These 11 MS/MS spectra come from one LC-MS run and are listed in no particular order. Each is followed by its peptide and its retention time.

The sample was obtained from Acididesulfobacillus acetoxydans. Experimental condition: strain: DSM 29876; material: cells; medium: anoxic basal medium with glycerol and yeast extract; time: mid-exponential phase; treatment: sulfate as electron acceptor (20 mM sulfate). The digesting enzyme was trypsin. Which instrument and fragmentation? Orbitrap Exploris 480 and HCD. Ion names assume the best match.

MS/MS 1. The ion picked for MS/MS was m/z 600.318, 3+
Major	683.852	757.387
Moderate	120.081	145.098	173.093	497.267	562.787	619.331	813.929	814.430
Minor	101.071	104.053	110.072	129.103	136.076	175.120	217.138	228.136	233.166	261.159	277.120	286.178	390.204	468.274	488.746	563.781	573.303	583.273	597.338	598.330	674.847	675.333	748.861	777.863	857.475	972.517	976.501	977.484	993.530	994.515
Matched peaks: y1+ = 175.120, y8+ = 993.530, y8++ = 497.267, y9++ = 562.787, y10++ = 619.331, y11++ = 683.852, y12++ = 757.387, y13++ = 813.929, b2+ = 173.093, b3+ = 286.178, y8-NH3+ = 976.501, y11-H2O++ = 674.847, y11-NH3++ = 675.333, a2+ = 145.098, internal-IF-CO = 233.166, internal-IF = 261.159, internal-FE = 277.120, internal-IFE = 390.204, imm(M) = 104.053, imm(H) = 110.072, imm(F) = 120.081, y13++ 13C = 814.430
First choice: TAIFEIMPIGEEHRR [almost certain]
RT (min): 26.8

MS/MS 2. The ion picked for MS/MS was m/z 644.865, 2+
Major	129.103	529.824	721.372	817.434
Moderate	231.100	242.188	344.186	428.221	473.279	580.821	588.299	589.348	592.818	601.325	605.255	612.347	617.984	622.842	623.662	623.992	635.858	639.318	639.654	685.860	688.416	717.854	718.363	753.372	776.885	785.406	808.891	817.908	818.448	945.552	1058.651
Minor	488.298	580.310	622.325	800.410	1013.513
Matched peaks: y4+ = 488.298, y5+ = 589.348, y6+ = 688.416, y8+ = 945.552, y8++ = 473.279, y9+ = 1058.651, y9++ = 529.824, b2+ = 231.100, b3+ = 344.186, b5+ = 601.325, y1-H2O+ = 129.103, p-H2O++ = 635.858
First choice: TELKEVTGQRK [almost certain]
RT (min): 6.6

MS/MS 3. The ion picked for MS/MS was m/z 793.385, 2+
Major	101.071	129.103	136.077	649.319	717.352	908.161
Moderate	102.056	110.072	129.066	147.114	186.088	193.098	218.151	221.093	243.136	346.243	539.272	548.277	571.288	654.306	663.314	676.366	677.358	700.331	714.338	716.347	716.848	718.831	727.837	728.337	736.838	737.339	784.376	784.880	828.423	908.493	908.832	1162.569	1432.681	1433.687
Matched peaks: y13++ = 736.838, b5+ = 571.288, b6+ = 700.331, b7+ = 828.423, b12++ = 663.314, b13++ = 727.837, y2-H2O+ = 243.136, b12-H2O++ = 654.306, b13-H2O++ = 718.831, p-H2O++ = 784.376, imm(E) = 102.056, imm(Y) = 136.077, b13++ 13C = 728.337, y13++ 13C = 737.339, p-H2O++ 13C = 784.880
First choice: IARDDEKGGYGYEL [almost certain]
RT (min): 18.3

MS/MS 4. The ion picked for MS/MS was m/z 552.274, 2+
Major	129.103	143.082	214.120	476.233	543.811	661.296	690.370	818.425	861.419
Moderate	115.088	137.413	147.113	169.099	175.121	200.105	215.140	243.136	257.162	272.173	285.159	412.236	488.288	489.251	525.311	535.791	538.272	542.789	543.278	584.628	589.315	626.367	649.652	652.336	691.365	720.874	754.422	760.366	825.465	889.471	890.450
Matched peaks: y1+ = 175.121, y4+ = 489.251, y6+ = 661.296, y7+ = 760.366, y8+ = 861.419, b2+ = 243.136, a2+ = 215.140, p-H2O++ = 543.278
First choice: LETVGDNAER [almost certain]
RT (min): 8.8

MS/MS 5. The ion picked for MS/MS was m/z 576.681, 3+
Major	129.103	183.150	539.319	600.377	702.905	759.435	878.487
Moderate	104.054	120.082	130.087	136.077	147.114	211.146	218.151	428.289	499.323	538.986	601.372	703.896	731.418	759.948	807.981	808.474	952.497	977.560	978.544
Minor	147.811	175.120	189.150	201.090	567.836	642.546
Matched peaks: y1+ = 147.114, y2+ = 218.151, y4+ = 428.289, y5+ = 499.323, y6+ = 600.377, y7+ = 731.418, y8+ = 878.487, y9+ = 977.560, y13++ = 702.905, y15++ = 807.981, y15+++ = 538.986, b2+ = 211.146, y1-H2O+ = 129.103, y1-NH3+ = 130.087, a2+ = 183.150, imm(M) = 104.054, imm(F) = 120.082, y15+++ 13C = 539.319
First choice: LPLGELKVFMTAPLAK [almost certain]
RT (min): 40.4

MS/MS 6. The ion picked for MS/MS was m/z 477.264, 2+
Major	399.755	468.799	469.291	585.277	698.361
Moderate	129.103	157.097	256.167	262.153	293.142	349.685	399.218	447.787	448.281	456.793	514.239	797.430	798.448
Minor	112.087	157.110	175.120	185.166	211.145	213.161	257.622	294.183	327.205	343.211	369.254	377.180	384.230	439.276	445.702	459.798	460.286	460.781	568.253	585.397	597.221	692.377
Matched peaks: y1+ = 175.120, y2+ = 262.153, y3+ = 377.180, y4+ = 514.239, y4++ = 257.622, y5+ = 585.277, y5++ = 293.142, y6+ = 698.361, y6++ = 349.685, y7+ = 797.430, y7++ = 399.218, b2+ = 157.097, b3+ = 256.167, b4+ = 369.254, b7+ = 692.377, y1-H2O+ = 157.110, y5-NH3+ = 568.253, a2+ = 129.103, internal-VI-CO = 185.166, internal-VI = 213.161, imm(R-NH3) = 112.087
First choice: GVVIAHDSR [almost certain]
RT (min): 6.7

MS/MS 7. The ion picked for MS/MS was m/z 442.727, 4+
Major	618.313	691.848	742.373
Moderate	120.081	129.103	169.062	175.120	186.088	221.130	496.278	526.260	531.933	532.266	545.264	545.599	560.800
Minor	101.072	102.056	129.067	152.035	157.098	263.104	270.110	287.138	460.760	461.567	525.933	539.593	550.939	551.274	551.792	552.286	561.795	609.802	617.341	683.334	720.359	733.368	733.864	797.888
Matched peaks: y1+ = 175.120, y5+ = 617.341, y7++ = 460.760, y8++ = 496.278, y9++ = 560.800, y10++ = 618.313, y11++ = 691.848, y11+++ = 461.567, y12++ = 742.373, b2+ = 157.098, b14+++ = 531.933, y2-NH3+ = 287.138, y9-H2O++ = 551.792, y9-NH3++ = 552.286, y10-NH3++ = 609.802, y11-NH3++ = 683.334, y12-H2O++ = 733.368, y12-NH3++ = 733.864, y13-NH3++ = 797.888, a2+ = 129.103, internal-GQ = 186.088, internal-FD = 263.104, imm(Q) = 101.072, imm(E) = 102.056, imm(F) = 120.081, b14+++ 13C = 532.266
First choice: VGQTFDEAFRNAKER [almost certain]
RT (min): 16.2

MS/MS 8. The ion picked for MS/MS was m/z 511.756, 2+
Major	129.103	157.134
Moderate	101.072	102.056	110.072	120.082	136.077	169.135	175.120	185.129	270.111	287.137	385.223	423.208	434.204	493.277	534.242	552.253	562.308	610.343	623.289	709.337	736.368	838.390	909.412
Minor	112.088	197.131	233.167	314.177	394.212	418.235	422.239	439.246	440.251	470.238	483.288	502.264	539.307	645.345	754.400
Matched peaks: y3+ = 287.137, y4+ = 434.204, y5+ = 562.308, y6+ = 709.337, y7+ = 838.390, y8+ = 909.412, b2+ = 185.129, b3+ = 314.177, b6+ = 736.368, y3-NH3+ = 270.111, a2+ = 157.134, internal-M[Oxidation]KF = 423.208, internal-EM[Oxidation]KF = 552.253, imm(E) = 102.056, imm(F) = 120.082
First choice: LAEM[Oxidation]KFPNG [almost certain]
RT (min): 12.3

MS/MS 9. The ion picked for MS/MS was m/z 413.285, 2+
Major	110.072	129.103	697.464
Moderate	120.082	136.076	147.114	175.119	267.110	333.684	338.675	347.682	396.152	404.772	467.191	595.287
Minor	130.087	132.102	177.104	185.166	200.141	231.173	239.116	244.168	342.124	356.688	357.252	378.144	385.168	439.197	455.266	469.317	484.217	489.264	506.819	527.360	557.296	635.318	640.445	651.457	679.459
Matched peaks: y1+ = 147.114, y3+ = 357.252, y5+ = 527.360, y6+ = 640.445, y7+ = 697.464, b5+ = 469.317, b7+ = 679.459, y1-H2O+ = 129.103, y1-NH3+ = 130.087, a7+ = 651.457, p-NH3++ = 404.772
First choice: KGLLGPLK [almost certain]
RT (min): 14.5

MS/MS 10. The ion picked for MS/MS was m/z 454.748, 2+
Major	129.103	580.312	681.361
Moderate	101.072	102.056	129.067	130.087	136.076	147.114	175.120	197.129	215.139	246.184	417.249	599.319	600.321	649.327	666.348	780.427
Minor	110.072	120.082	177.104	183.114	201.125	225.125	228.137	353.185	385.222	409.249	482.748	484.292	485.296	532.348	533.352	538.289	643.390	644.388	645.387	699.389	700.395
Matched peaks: y1+ = 175.120, y3+ = 417.249, y4+ = 580.312, y5+ = 681.361, y6+ = 780.427, b2+ = 129.067, b3+ = 228.137, a2+ = 101.072, imm(E) = 102.056, imm(Y) = 136.076
First choice: GAVTYIER [almost certain]
Further peaks fit a co-eluting peptide: RIDVDVQTGKVK, charge 3, m/z 453.27; its peaks: y1+ = 147.114, y2+ = 246.184, b3+ = 385.222, b4+ = 484.292, y5+ = 532.348, b5+ = 599.319
RT (min): 12.8

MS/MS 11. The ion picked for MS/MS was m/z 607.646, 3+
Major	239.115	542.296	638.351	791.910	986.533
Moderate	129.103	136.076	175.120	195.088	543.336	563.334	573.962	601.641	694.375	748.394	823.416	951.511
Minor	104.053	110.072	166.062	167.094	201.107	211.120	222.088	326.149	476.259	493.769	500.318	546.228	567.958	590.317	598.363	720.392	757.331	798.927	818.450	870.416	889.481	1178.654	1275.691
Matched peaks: y1+ = 175.120, y4+ = 563.334, y5+ = 694.375, y6+ = 823.416, y7+ = 951.511, y7++ = 476.259, y11+ = 1275.691, y11++ = 638.351, y13++ = 748.394, y14++ = 791.910, y15+++ = 573.962, b2+ = 239.115, b3+ = 326.149, b5+ = 546.228, b8+ = 757.331, b9+ = 870.416, a2+ = 211.120, p-H2O+++ = 601.641, imm(M) = 104.053, imm(H) = 110.072, imm(Y) = 136.076
First choice: THSGYPGGLKEMPYKR [almost certain]
RT (min): 12.2